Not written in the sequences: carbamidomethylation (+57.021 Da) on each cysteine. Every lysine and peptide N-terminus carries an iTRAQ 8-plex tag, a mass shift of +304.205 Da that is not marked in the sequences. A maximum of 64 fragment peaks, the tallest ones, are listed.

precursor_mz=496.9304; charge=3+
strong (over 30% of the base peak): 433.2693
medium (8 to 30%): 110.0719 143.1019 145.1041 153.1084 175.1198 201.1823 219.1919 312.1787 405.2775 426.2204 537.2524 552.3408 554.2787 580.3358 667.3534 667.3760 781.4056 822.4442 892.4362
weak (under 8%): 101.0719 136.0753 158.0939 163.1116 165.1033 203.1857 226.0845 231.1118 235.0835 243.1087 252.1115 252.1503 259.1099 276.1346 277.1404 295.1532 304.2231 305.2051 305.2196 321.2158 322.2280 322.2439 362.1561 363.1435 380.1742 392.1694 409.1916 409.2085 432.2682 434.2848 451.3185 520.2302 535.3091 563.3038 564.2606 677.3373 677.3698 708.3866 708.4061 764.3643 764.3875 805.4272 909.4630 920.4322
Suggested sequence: QFQNLQNHR
Match confidence: almost certain, 99%
Elemental formula: C57[13C]7H101N22[15N]O18 | Monoisotopic mass: 1487.7900 Da | Error: -13.8 ppm | Share of listed intensity explained: 59% | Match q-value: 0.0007 | Stretches of unproven order: none
Ions assigned: 101.07 = immonium Q, 110.07 = immonium H, 158.09 = y1-NH3, 175.12 = y1, 243.11 = int(QN), 276.13 = int(FQ), 295.15 = y2-NH3, 312.18 = y2, 405.28 = a1, 409.19 = y3-NH3, 426.22 = y3, 433.27 = b1, 537.25 = y4-NH3, 552.34 = a2, 554.28 = y4, 563.30 = b2-NH3, 580.34 = b2, 667.35 = y5, 708.41 = b3, 764.39 = y6-NH3, 781.41 = y6, 805.43 = b4-NH3, 822.44 = b4, 892.44 = y7-NH3, 909.46 = y7

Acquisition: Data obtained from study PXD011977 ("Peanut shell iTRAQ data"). The sample originates from Arachis hypogaea. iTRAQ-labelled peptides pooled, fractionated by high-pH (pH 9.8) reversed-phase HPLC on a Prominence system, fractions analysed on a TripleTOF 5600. Sample conditions: run type: fraction series; material: shell; extract: high-pH reversed-phase peptide fraction; itraq channels: mixed treatment conditions. The digesting enzyme was trypsin. Measured on TripleTOF 5600.